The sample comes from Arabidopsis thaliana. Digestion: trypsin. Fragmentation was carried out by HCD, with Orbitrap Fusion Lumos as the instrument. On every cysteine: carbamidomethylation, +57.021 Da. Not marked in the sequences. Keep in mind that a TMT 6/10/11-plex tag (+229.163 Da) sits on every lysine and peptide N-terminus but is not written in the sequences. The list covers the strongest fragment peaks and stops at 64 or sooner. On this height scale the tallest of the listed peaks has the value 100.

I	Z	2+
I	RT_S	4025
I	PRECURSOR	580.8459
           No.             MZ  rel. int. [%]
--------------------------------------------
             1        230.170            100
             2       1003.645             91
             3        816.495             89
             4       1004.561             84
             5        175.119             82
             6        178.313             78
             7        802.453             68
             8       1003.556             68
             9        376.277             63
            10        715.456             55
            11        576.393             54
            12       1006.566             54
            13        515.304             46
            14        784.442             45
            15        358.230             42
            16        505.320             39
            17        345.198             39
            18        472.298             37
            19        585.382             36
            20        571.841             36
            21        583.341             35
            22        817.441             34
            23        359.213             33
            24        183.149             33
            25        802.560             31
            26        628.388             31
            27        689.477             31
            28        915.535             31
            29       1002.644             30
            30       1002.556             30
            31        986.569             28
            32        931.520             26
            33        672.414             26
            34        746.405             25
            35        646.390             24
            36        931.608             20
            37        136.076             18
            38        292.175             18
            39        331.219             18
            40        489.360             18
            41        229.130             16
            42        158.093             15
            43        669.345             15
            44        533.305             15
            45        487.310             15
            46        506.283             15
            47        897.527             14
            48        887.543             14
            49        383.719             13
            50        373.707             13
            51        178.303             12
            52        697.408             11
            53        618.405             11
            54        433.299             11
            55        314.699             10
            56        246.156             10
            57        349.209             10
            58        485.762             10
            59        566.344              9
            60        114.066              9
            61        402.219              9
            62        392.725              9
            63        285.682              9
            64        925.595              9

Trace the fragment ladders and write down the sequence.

A precursor at m/z 580.8459 with charge 2+ means a neutral mass of 1159.677 Da.

Reading from the C-terminal end, the y series starts at water plus a proton (19.018):
y1 175.119: +156.101 = R
y2 246.156: +71.037 = A
y ion 533.305: +287.149 = a gap, perhaps M + R
y ion 646.390: +113.085 = L/I
y ion 816.495: +170.105 = a gap, perhaps A + V, or G + L/I
Difference between MH+ and the last y ion: 344.19 = D with the terminal +229.16

Reading the b ions from the N-terminus, with a proton (1.007) as the start:
b1 345.198: +344.191 = D with the terminal +229.16
b2 402.219: +57.021 = G
b3 515.304: +113.085 = L/I
b4 628.388: +113.084 = L/I
b6 802.453: +174.065 = tentatively S + S
b7 915.535: +113.082 = L/I
b8 986.569: +71.034 = A
MH+ less water exceeds the last b ion by 156.10, corresponding to R

These singly charged ions give only part of the sequence: DGLL{174.065}LAR. L stands for leucine or isoleucine, which have the same mass.

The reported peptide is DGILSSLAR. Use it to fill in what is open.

174.065 Da is SS, whose residues add up to 174.064.
Its calculated mass is 1159.676 Da, and the precursor gives 1159.677.

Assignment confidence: almost certain
Annotation: y1-NH3 = 158.093; y1 = 175.119; y2-NH3 = 229.130; intact tag = 230.170; y2 = 246.156; b1 = 345.198; b2 = 402.219; a3 = 487.310; b3 = 515.304; y5 = 533.305; prec-H2O²⁺ = 571.841; b4 = 628.388; y6 = 646.390; b5-H2O = 697.408; b6-H2O = 784.442; b6 = 802.453; y8 = 816.495; a7 = 887.543; b7-H2O = 897.527; b7 = 915.535; b8 = 986.569
Likely co-fragmented peptide: QPQYAPLPIEK (3+), giving y1 = 376.277; y2 = 505.320; b3 = 583.341; y3 = 618.405; y4 = 715.456; b4 = 746.405; b5 = 817.441; y6 = 925.595